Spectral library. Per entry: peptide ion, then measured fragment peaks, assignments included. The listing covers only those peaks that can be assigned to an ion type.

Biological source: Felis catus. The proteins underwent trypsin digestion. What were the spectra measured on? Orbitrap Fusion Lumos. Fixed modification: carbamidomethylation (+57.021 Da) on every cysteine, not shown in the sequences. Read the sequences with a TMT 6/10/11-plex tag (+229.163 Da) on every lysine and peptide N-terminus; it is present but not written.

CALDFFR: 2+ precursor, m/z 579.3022
120.080 333 Imm-F
158.092 62 y1-NH3
175.118 260 y1
230.169 257 whole tag
305.160 110 y2-NH3
362.205 68 a1
390.200 103 b1
461.237 127 b2
469.255 624 y3
574.321 66 b3
689.347 999 b4
768.402 145 y6
836.416 281 b5
983.490 74 b6
Match confidence: high

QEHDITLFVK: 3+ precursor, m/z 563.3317
110.071 193 Imm-H
120.081 56 Imm-F
230.170 228 whole tag
312.669 244 b3 2+
370.182 999 b4 2+
376.276 446 y1
426.724 118 b5 2+
468.243 562 b6-H2O 2+
475.344 283 y2
477.248 199 b6 2+
487.272 147 b2
622.414 417 y3
624.331 94 b3
735.498 171 y4
739.357 189 b4
836.544 165 y5
852.444 70 b5
Match confidence: high

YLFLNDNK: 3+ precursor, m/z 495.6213
120.080 489 Imm-F
136.076 193 Imm-Y
230.170 681 whole tag
358.264 99 y1-H2O
376.275 569 y1
393.234 327 b1
490.320 274 y2
506.318 749 b2
605.345 253 y3
653.386 999 b3
719.387 123 y4
766.468 151 b4
Match confidence: high